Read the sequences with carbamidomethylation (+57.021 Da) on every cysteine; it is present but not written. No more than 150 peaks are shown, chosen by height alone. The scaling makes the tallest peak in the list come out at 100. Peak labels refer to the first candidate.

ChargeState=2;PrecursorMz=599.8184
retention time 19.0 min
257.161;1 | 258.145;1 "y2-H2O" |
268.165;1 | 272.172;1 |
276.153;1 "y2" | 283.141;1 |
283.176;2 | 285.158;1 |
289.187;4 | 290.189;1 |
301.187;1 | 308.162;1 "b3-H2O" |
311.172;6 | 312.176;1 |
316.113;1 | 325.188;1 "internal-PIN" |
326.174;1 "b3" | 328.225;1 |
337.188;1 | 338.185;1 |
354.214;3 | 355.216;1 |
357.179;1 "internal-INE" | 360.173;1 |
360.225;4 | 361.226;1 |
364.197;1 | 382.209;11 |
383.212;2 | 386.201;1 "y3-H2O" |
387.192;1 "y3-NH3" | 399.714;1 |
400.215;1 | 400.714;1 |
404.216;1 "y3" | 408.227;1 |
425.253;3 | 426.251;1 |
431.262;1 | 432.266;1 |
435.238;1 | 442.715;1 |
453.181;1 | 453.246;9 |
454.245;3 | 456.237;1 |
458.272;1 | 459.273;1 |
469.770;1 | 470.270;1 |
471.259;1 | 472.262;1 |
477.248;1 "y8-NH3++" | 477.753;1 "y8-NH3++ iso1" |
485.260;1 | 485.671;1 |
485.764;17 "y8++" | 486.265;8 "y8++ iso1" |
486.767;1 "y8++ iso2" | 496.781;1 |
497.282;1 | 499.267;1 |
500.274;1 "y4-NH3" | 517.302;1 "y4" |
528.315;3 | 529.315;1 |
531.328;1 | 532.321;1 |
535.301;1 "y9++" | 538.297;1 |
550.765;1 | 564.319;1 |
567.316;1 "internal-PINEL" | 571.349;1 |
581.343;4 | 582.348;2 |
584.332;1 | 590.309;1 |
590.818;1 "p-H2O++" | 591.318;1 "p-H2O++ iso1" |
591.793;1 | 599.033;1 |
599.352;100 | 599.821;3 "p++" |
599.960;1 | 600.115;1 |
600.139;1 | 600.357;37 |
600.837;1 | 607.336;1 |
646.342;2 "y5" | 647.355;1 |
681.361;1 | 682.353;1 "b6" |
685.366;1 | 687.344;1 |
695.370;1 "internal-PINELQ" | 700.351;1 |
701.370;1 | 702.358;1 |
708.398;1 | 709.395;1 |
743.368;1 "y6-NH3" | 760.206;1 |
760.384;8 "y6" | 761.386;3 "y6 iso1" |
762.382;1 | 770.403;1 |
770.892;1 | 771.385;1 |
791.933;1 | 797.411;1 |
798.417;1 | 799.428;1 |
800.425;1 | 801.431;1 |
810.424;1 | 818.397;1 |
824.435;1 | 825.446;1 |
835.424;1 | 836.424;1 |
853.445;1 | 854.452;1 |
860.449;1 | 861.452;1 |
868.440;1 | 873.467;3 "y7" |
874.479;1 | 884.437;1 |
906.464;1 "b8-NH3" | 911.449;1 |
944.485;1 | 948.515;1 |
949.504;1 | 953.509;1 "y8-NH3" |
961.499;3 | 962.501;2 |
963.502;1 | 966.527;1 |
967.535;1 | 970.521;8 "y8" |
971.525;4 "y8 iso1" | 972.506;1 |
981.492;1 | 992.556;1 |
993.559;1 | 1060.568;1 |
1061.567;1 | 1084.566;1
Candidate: EVPINELQEK
Estimated confidence: very high, 99%
Modified residues: none
Chemical formula: C52H87N13O19
Theoretical neutral mass: 1197.6241 Da
Error: -1.6 ppm
Explained intensity: 21%
Bonds covered: 8 of 9
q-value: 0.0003
Organism: Myxococcus xanthus
Neutral mass: 1197.622 Da

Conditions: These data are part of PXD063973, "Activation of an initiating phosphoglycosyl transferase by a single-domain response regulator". Species of origin: Myxococcus xanthus DK 1622. Conditions of this sample: strain: DK1622 background; material: cells. The proteins underwent trypsin digestion. Instrument and fragmentation method: Orbitrap Exploris 480, HCD.